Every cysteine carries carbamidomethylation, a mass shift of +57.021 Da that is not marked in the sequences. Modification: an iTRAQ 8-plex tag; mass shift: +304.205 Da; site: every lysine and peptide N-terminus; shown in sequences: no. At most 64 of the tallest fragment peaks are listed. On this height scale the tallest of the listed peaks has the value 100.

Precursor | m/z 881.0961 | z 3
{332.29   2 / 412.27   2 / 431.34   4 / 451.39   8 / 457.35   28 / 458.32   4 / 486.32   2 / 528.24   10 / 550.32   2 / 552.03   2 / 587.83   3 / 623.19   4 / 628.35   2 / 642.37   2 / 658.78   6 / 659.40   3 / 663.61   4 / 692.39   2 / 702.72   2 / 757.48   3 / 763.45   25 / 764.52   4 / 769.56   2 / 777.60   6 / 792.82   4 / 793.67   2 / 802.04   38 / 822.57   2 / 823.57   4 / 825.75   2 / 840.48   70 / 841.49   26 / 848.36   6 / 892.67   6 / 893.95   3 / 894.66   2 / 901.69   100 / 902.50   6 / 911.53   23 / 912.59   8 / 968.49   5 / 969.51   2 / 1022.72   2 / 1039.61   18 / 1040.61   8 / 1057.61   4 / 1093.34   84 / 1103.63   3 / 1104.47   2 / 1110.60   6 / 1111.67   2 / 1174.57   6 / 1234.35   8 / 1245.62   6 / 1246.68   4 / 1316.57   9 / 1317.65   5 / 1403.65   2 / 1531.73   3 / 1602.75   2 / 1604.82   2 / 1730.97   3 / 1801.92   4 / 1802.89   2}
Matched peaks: 457.35 = y5+, 458.32 = y5+ 13C, 528.24 = y6+, 642.37 = y7+, 663.61 = y14++, 692.39 = b3+, 757.48 = b13-H2O++, 763.45 = b4+, 764.52 = b4+ 13C, 802.04 = b14++, 840.48 = y9+, 841.49 = y9+ 13C, 901.69 = b16++, 911.53 = y10+, 912.59 = y10+ 13C, 1039.61 = y11+, 1040.61 = y11+ 13C, 1057.61 = b19++, 1093.34 = b20++, 1103.63 = b8+, 1110.60 = y12+, 1111.67 = y12+ 13C, 1174.57 = b9+, 1234.35 = b24++, 1245.62 = b10+, 1246.68 = b10+ 13C, 1316.57 = b11+, 1317.65 = b11+ 13C, 1403.65 = b12+, 1531.73 = b13+, 1602.75 = b14+, 1730.97 = b15+, 1801.92 = b16+, 1802.89 = b16+ 13C
Matches:
1) EEEAPGGEAAASQAQAPTNAPGGAR (very high, 99%)
Mods: only the fixed ones
Elemental formula: C101[13C]7H173N34[15N]O42
Calculated monoisotopic mass: 2640.2683 Da
Matched intensity: 84%
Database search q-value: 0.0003
From protein: DNA polymerase epsilon 4, accessory subunit (Pole4, A0ABK0L8D4)
Residues: 14-38
Observed mass: 2640.266 Da
Residues the ladder does not order: E1-E3, P5-E8, P17-T18, P21-A24

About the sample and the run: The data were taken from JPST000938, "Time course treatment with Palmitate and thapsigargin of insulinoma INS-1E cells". The sample comes from Rattus rattus. Digestion: trypsin. Fragment spectra were generated by CID and measured on LTQ Orbitrap Velos. Expect fragment mass errors of up to 0.5 m/z.